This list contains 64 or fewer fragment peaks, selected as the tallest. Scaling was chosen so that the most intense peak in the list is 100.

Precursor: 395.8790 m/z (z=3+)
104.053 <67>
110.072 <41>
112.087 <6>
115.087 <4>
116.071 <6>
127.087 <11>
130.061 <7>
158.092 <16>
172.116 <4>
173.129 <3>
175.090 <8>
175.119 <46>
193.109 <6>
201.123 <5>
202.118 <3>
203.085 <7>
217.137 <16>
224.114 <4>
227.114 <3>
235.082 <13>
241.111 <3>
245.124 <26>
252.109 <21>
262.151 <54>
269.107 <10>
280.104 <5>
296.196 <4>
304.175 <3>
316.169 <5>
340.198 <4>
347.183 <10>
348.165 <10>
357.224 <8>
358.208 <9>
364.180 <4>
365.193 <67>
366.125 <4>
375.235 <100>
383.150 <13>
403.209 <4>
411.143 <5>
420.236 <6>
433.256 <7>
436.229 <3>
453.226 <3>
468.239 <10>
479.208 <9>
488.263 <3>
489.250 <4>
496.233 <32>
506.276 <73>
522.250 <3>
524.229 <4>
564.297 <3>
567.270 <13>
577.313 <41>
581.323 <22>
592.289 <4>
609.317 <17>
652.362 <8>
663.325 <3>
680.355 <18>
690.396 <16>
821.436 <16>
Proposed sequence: LNHMLAMLSR
Confidence in the match: firm
Error: -0.5 ppm
Cleavages seen: 7 of 9
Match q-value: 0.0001
From protein: Protein FAM83D (FAM83D, Q9H4H8)
Location: 542-551
Organism: Homo sapiens
Neutral mass: 1184.615 Da
Residues the ladder does not order: L1-H3
Marked peaks:
104.053	M immonium
110.072	H immonium
112.087	R-NH3 immonium
158.092	y1-NH3+
173.129	int(LS-CO)
175.090	int(AM-CO)
175.119	y1+
201.123	int(LS)
203.085	int(AM)
224.114	int(NH-CO)
241.111	int(HM-CO)
245.124	y2-NH3+
252.109	int(NH)
262.151	y2+
269.107	int(HM)
316.169	int(MLA)
347.183	b3-H2O+
348.165	b3-NH3+
357.224	y3-H2O+
358.208	y3-NH3+
365.193	b3+
375.235	y3+
383.150	int(NHM)
453.226	int(HMLA)
468.239	a4+
479.208	b4-NH3+
488.263	y4-H2O+
489.250	y4-NH3+
496.233	b4+
506.276	y4+
577.313	y5+
581.323	a5+
592.289	b5-NH3+
609.317	b5+
652.362	a6+
663.325	b6-NH3+
680.355	b6+
690.396	y6+
821.436	y7+

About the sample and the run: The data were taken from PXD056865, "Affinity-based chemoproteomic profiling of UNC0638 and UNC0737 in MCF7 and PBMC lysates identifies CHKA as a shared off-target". Organism of origin: Homo sapiens. Sample conditions: strain: MCF7; material: whole cell lysate; extract: affinity pull-down on immobilised UNC0965 (biotinylated UNC0638). The protein sample was treated with trypsin for digestion. Tandem mass spectra were obtained on Q Exactive. These are deconvoluted peaks, so an ion of higher charge, the precursor included, can appear at its 1+ m/z.